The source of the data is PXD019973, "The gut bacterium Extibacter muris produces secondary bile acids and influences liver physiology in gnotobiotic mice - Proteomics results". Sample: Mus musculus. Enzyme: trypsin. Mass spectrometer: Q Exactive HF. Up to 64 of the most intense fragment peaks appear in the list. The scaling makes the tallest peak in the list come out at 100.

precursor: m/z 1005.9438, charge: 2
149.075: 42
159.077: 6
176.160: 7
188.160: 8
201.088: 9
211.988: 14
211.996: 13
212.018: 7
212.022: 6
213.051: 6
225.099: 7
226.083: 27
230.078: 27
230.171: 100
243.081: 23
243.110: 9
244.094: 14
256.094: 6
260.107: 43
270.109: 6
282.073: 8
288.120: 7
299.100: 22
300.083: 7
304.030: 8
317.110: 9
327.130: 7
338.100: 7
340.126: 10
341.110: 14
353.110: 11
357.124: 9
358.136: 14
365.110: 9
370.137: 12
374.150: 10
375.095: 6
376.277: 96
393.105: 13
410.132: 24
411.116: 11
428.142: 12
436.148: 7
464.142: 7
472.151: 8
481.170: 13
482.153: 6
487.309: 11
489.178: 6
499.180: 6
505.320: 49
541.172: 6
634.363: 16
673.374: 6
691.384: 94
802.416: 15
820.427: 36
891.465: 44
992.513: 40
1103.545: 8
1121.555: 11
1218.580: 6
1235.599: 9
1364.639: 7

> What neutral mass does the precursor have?
2009.873 Da, calculated as (m/z − 1.00728) × 2.

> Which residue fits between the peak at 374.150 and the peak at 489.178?
Gap 115.028: aspartate (D), residue mass 115.027.

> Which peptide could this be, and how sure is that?
MQNDSAENETAEGEEK(tmt)
How sure: almost certain

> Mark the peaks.
376.277 [y1], 505.320 [y2], 634.363 [y3], 691.384 [y4], 820.427 [y5], 891.465 [y6], 992.513 [y7], 1121.555 [y8], 1235.599 [y9], 1364.639 [y10], 260.107 [b2], 374.150 [b3], 489.178 [b4], 487.309 [y2-18], 673.374 [y4-18], 802.416 [y5-18], 1103.545 [y8-18], 1218.580 [y9-17], 243.081 [b2-17], 357.124 [b3-17], 472.151 [b4-17], 159.077 [int(SA)], 201.088 [int(AE)], 226.083 [int(EN-18)], 230.078 [int(ND)], 243.110 [int(QN)], 244.094 [int(EN)], 270.109 [int(SAE-18)], 288.120 [int(SAE)], 299.100 [int(NDS-18)], 317.110 [int(NDS)], 358.136 [int(QND)], 230.171 [cleaved tag]